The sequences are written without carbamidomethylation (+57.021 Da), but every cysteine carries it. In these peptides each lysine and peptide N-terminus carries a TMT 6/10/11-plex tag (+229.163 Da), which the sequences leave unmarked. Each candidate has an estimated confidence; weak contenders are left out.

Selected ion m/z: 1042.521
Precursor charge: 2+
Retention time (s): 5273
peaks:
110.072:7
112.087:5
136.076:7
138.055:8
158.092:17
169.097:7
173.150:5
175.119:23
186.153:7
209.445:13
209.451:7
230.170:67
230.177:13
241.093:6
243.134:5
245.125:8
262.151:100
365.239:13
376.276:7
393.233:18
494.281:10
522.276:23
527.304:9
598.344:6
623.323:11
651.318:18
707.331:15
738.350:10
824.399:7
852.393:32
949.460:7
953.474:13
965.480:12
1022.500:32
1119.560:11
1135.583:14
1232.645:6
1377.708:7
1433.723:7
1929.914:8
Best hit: YEESNLGLLESSVGDSR, 99%
Elemental formula: C85[13C]4H143N22[15N]O34
Calculated monoisotopic mass: 2083.0272 Da
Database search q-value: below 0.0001
Protein match: Actin-histidine N-methyltransferase (SETD3, Q86TU7)
Observed mass: 2083.027 Da
Stretches of unproven order: L9-E10, S11-D15
Peak assignments:
112.087  immonium R-NH3
136.076  immonium Y
158.092  y1-NH3
175.119  y1
230.170  tag ion
243.134  internal LE
245.125  y2-NH3
262.151  y2
365.239  a1
393.233  b1
494.281  a2
522.276  b2
623.323  a3
651.318  b3
707.331  y7
738.350  b4
824.399  a5
852.393  b5
949.460  y9
965.480  b6
1022.500  b7
1119.560  y11
1135.583  b8
1232.645  y12
1377.708  b10
1433.723  y14

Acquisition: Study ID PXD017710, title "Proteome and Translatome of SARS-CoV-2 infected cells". The sample originates from Homo sapiens. The sample: run type: fraction series; material: cells; fraction: 2. Digest: trypsin. Note that the data were acquired on Q Exactive HF with HCD fragmentation.